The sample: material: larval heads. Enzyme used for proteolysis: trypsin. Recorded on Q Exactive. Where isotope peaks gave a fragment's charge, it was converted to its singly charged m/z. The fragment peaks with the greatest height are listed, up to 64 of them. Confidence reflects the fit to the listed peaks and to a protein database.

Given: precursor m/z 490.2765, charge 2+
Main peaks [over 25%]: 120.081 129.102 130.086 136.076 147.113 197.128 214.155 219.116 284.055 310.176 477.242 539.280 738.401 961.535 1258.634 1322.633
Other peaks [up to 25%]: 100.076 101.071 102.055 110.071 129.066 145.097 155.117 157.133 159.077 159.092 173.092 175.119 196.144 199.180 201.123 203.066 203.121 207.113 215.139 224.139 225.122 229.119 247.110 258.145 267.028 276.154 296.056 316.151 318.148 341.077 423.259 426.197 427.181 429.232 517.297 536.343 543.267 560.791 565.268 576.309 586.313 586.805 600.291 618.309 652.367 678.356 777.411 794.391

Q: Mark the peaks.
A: 101.071 a1, 129.102 y1-H2O, 130.086 y1-NH3, 136.076 imm(Y), 147.113 y1, 214.155 a2, 224.139 b2-H2O, 225.122 b2-NH3, 310.176 y2, 316.151 int(ISD), 423.259 y3, 426.197 b4-H2O, 427.181 b4-NH3, 429.232 int(ISDI), 536.343 y4, 539.280 b5-H2O, 652.367 b6-H2O, 738.401 y6

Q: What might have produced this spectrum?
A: QISDIIYK
Certainty: confident, 99%
Lower-ranked matches: -